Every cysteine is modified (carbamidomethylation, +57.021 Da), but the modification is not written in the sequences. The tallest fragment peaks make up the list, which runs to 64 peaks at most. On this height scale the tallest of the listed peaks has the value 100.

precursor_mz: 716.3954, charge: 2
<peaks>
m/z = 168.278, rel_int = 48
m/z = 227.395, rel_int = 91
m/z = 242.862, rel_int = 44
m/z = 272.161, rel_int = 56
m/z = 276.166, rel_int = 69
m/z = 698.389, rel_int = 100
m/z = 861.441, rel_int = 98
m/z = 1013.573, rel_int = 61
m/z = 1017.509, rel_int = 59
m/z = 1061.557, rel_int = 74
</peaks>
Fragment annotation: y(6) 698.389; y(7) 861.441; y(9) 1061.557; y(2) 276.166; b(3) 272.161
Best hit: SALVTVYPLPDTR
Match probability: 0.90
Theoretical neutral mass: 1430.7769 Da
Intensity explained: 57%
Bond coverage: 5 of 12
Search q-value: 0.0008
Observed mass: 1430.776 Da

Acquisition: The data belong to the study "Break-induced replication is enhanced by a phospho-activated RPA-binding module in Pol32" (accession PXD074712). Species listed for the study: Escherichia coli and Saccharomyces cerevisiae. Sample conditions: material: recombinant Trx-Pol32 RBM (aa 248-264) fusion protein expressed in E. coli; treatment: in vitro kinase reaction with TAP-tagged Cdc5. Proteins were digested with trypsin. Acquisition details: instrument Orbitrap Exploris 480, fragmentation HCD.